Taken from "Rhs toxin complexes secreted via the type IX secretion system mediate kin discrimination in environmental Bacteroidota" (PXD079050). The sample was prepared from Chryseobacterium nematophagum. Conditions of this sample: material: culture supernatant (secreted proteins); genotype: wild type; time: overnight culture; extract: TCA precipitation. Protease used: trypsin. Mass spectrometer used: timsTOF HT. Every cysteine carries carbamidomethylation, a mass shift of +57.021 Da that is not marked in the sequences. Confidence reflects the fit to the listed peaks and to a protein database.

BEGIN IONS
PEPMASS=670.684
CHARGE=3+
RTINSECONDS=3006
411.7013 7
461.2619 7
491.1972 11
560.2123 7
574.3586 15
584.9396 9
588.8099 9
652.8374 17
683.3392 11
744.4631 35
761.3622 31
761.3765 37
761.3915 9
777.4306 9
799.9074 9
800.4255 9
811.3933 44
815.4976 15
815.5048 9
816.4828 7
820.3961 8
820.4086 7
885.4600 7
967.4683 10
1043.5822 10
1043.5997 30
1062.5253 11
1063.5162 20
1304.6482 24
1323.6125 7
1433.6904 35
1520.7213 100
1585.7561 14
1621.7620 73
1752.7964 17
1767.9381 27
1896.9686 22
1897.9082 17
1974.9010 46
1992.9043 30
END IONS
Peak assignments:
y5: 574.3586
y7 +GI: 744.4631
y8 +A: 815.4976
y10 +PM: 1043.5997
y17: 1767.9381
y18 +E: 1896.9686
b9: 967.4683
b13: 1323.6125
Peptide call: LEGIWHSGSPMAGIINLSK, probability 90%
PTMs: none
Monoisotopic mass: 2009.0404 Da
Matched intensity: 19%
Stretches of unproven order: G3-S9, P10-M11, I15-K19